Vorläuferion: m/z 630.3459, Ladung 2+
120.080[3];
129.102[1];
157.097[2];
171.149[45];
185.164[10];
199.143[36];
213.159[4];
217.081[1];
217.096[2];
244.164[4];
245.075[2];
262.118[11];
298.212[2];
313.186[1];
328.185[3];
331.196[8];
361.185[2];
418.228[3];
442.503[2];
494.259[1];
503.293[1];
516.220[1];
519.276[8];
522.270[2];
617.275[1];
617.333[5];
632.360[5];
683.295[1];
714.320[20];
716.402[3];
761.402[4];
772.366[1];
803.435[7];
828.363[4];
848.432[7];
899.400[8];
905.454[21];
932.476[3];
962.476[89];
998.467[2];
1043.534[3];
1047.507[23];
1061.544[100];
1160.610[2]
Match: VVVGGSELTSSPK - near certain, 99%
Precursor mass error: +0.3 ppm | Order not shown by the fragments: P12-K13
Peak identities: 244.164 y2 +PK, 331.196 y3 +S, 418.228 y4 +S, 519.276 y5 +T, 632.360 y6 +L, 761.402 y7 +E, 848.432 y8 +S, 905.454 y9 +G, 962.476 y10 +G, 1061.544 y11 +V, 1160.610 y12 +V, 199.143 b2 +VV, 298.212 b3 +V, 129.102 y1-H2O, 313.186 y3-H2O, 1043.534 y11-H2O, 522.270 y11-H2O++, 171.149 a2, 157.097 VG internal, 217.081 SE internal

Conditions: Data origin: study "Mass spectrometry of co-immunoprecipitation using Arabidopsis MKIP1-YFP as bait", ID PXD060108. The sample derives from Arabidopsis thaliana. The peptides come from proteins digested with trypsin. Spectra were acquired on Q Exactive. Processing: isotope clusters collapsed and converted to charge 1; other peaks left as measured.